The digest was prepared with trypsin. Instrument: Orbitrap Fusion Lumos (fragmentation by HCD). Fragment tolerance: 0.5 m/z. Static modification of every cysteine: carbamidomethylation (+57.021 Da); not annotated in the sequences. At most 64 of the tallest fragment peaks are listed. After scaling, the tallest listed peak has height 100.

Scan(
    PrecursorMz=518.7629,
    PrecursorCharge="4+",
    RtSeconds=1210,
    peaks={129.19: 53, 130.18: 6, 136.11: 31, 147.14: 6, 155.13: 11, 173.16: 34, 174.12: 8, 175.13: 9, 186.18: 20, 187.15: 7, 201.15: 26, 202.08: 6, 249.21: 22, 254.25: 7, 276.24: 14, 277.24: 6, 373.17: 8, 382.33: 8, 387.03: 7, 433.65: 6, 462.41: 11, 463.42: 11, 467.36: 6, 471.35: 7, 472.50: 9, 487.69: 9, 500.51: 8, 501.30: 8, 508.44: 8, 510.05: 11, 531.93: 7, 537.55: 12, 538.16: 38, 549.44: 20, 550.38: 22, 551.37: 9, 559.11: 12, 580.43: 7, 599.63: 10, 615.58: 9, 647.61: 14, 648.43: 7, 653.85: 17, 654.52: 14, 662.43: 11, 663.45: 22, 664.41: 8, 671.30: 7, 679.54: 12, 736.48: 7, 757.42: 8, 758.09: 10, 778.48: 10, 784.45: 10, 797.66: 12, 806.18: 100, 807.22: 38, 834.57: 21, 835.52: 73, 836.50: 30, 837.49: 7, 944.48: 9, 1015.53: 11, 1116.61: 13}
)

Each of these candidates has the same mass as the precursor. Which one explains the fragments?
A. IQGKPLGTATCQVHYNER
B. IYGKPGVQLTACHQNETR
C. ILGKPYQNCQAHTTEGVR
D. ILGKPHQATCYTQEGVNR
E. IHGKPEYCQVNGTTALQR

IYGKPGVQLTACHQNETR (B). The matched b and y ions number 4 for A, 22 for B, 10 for C, 4 for D and 6 for E.

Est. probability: 99%
Fragment matches: 175.13 is y1; 276.24 is y2; 647.61 is y5; 784.45 is y6; 944.48 is y7; 1015.53 is y8; 508.44 is y8^2; 1116.61 is y9; 559.11 is y9^2; 373.17 is y9^3; 615.58 is y10^2; 679.54 is y11^2; 757.42 is y13^2; 806.18 is y14^2; 580.43 is y15^3; 653.85 is y17^3; 462.41 is b4; 834.57 is b15^2; 501.30 is y4-18; 249.21 is a2; 136.11 is imm(Y); 648.43 is y5 isotope